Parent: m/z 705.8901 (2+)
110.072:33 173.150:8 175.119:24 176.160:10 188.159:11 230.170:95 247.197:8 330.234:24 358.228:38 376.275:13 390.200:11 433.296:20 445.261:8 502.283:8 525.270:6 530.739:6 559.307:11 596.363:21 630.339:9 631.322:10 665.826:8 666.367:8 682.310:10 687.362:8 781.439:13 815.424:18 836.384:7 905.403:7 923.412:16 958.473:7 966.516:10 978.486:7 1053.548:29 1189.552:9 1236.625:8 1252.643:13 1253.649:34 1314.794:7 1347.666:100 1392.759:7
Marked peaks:
y1	376.28
y2	433.30
y3	596.36
y5	781.44
y8	966.52
y9	1053.55
b1	358.23
b2	445.26
b3	502.28
b4	559.31
b5	630.34
b6	687.36
b7	815.42
b8	978.49
a1	330.23
intact tag	230.17
First choice: [TMT6plex]-QSGGAGQYGK[TMT6plex] - 0.99
Mods: a TMT 6/10/11-plex tag on the N-terminus and a TMT 6/10/11-plex tag on K10
Elemental formula: C55[13C]8H101N15[15N]2O19
Mass error: -0.9 ppm
Matched intensity: 47%
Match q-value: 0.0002
Order not shown by the fragments: none

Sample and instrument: The analysed material came from Homo sapiens. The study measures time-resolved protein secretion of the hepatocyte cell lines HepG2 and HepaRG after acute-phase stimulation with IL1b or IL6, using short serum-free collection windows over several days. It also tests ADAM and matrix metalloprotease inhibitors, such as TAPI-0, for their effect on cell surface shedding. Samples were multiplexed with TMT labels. The sample: material: secretome (cell culture supernatant). Digestion protease: trypsin. Recorded on Q Exactive.